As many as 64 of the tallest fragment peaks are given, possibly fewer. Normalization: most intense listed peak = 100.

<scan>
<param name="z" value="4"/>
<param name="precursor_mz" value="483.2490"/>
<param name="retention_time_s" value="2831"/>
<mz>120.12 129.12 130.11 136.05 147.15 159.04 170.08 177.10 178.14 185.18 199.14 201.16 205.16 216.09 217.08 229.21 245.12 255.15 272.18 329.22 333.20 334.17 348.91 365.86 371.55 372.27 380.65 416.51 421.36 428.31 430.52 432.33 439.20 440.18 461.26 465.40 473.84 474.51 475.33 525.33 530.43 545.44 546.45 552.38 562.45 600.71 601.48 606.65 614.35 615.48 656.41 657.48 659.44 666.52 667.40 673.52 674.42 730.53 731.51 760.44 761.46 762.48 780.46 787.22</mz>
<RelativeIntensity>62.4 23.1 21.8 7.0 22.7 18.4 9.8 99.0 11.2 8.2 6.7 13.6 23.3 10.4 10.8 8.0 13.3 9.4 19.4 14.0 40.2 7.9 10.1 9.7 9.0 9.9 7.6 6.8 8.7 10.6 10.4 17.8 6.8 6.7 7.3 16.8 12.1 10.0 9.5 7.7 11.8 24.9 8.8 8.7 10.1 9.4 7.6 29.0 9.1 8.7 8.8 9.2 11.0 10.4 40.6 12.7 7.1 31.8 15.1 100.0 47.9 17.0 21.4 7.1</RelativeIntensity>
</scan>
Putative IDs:
* IDELKEDLDEAENRIK, confident, 99%
Theoretical neutral mass: 1928.9691 Da | Precursor mass error: -1.1 ppm | Intensity explained: 14% | Backbone bonds with an ion: 8 of 15 | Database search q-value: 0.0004 | Neutral mass: 1928.967 Da
Peaks accounted for:
y1-H2O 129.12
y1 147.15
a2 201.16
b2 229.21
y6++ 365.86
y3 416.51
y4 530.43
y5 659.44
y11++ 666.52
y6 or y12++ 730.53
y13++ 787.22

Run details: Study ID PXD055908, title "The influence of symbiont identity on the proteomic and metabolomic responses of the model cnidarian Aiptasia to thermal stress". The sample was prepared from Exaiptasia diaphana. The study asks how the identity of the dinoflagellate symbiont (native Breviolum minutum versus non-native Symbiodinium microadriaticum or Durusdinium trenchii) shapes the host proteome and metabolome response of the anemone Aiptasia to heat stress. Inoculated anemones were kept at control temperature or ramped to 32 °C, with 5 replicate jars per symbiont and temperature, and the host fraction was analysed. The digesting enzyme was trypsin. How were the spectra acquired? On Orbitrap Fusion Lumos, using HCD. Low-resolution MS/MS; allow 0.5 m/z on fragment masses.